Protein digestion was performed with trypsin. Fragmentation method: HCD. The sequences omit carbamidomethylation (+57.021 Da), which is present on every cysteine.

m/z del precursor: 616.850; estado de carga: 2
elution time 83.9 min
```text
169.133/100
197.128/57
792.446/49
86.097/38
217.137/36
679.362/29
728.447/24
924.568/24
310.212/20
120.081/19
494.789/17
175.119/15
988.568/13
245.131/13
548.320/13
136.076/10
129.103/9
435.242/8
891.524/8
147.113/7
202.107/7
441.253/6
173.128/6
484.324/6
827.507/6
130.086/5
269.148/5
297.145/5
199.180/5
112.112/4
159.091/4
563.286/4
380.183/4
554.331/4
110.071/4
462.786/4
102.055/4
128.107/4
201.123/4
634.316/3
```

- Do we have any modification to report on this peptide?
  Yes, it is modified: oxidation on M9.

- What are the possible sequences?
    LMPVIMIIM[Oxidation]R (prob. 99%)

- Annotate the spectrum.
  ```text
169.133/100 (internal PV-CO)
197.128/57 (internal PV)
792.446/49 (y6)
86.097/38 (Imm-L/I)
217.137/36 (a2)
679.362/29 (y5)
728.447/24 (y6-CH4SO)
924.568/24 (y8-CH4SO)
310.212/20 (internal PVI)
120.081/19 (?)
494.789/17 (y8 2+)
175.119/15 (y1)
988.568/13 (y8)
245.131/13 (b2)
548.320/13 (y4)
136.076/10 (?)
129.103/9 (?)
435.242/8 (y3)
891.524/8 (y7)
147.113/7 (?)
202.107/7 (?)
441.253/6 (b4)
173.128/6 (?)
484.324/6 (y4-CH4SO)
827.507/6 (?)
130.086/5 (?)
269.148/5 (?)
297.145/5 (?)
199.180/5 (?)
112.112/4 (?)
159.091/4 (?)
563.286/4 (?)
380.183/4 (?)
554.331/4 (b5)
110.071/4 (?)
462.786/4 (y8-CH4SO 2+)
102.055/4 (?)
128.107/4 (?)
201.123/4 (?)
634.316/3 (?)
```

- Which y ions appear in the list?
  y1, y3, y4, y5, y6, y7 and y8.